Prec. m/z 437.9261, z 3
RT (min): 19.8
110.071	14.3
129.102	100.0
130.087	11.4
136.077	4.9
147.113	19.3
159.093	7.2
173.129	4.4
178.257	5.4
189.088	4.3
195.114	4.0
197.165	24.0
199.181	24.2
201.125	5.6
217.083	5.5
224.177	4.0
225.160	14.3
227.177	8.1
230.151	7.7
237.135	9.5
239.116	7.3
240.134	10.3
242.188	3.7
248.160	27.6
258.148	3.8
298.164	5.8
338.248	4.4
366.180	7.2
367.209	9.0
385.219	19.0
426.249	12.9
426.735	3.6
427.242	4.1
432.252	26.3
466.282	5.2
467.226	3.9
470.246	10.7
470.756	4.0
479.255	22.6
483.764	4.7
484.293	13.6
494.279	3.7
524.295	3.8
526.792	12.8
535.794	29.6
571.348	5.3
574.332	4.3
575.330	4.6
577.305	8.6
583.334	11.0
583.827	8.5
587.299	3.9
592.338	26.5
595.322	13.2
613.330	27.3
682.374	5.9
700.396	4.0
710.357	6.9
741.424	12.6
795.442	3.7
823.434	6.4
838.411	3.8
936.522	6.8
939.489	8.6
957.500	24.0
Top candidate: KLLSEKEVHTK, probability 0.99
Modifications: none
Molecular formula: C58H102N16O18
Monoisotopic mass: 1310.7558 Da
Mass error: +0.5 ppm
Matched intensity: 80%
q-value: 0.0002
Source protein: Nucleoprotein TPR (TPR, P12270)
Protein positions: 1356-1366
Peak labels: 110.071 imm(H), 129.102 y(1)-H2O, 130.087 y(1)-NH3, 147.113 y(1), 173.129 int. LS-CO, 189.088 int. SE-CO, 199.181 int. LL-CO, 201.125 int. LS, 217.083 int. SE, 224.177 b(2)-H2O, 225.160 b(2)-NH3, 227.177 int. LL, 230.151 y(2)-H2O, 237.135 int. VH, 239.116 int. HT, 242.188 b(2), 248.160 y(2), 298.164 y(5)-H2O++, 338.248 b(3)-NH3, 366.180 int. EVH, 367.209 y(3)-H2O, 385.219 y(3), 426.735 y(7)-H2O++, 432.252 prec-NH3+++, 466.282 y(4)-H2O, 467.226 int. EVHT, 470.246 y(8)-H2O++, 479.255 y(8)++, 484.293 y(4), 524.295 b(9)-NH3++, 526.792 y(9)-H2O++, 535.794 y(9)++, 571.348 b(5), 574.332 b(10)-H2O++, 583.334 b(10)++, 583.827 y(10)-NH3++, 592.338 y(10)++, 595.322 y(5)-H2O, 613.330 y(5), 741.424 y(6), 939.489 y(8)-H2O, 957.500 y(8)

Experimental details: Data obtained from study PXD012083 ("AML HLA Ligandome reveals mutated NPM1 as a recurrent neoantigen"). The sample derives from Homo sapiens. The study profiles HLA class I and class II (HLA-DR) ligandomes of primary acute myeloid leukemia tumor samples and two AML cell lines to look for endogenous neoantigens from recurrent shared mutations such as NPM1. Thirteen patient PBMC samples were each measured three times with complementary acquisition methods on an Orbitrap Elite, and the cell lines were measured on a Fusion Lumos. Experimental condition: clinical group: acute myeloid leukemia; extract: HLA-bound peptides (immunoprecipitation). The analysis was done without digesting the sample with a protease. Method used for fragmentation: HCD.